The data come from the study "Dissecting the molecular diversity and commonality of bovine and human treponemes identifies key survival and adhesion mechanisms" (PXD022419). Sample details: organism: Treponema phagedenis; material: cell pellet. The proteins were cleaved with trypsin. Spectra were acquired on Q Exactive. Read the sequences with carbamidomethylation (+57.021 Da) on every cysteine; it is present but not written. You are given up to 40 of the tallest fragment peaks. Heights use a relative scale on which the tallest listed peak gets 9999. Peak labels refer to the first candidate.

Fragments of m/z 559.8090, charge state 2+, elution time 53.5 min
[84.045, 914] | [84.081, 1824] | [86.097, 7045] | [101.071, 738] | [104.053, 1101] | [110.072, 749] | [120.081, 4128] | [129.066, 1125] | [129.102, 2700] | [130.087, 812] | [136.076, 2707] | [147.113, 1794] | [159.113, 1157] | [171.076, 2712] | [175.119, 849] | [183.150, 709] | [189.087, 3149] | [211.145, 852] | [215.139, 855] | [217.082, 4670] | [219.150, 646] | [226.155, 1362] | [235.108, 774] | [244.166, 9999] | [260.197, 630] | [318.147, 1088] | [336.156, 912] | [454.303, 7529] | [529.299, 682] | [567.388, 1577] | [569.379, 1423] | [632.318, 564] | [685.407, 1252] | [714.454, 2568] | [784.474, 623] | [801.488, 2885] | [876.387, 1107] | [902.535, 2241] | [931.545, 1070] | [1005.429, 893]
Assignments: 84.081 is immonium K-NH3, 86.097 is immonium L/I, 120.081 is immonium F, 129.102 is y1-H2O, 130.087 is y1-NH3, 147.113 is y1, 183.150 is int IP-CO, 189.087 is a2, 211.145 is int IP, 217.082 is b2, 226.155 is y2-H2O, 235.108 is int SF, 244.166 is y2, 318.147 is int TSF-H2O, 336.156 is int TSF, 454.303 is y4, 567.388 is y5, 714.454 is y6, 801.488 is y7, 902.535 is y8
Peptide call: TDTSFIPLPK [0.99]
Formula: C52H83N11O16; Precursor mass error: +1.4 ppm; Backbone bonds with an ion: 7 of 9; Measured neutral mass: 1117.603 Da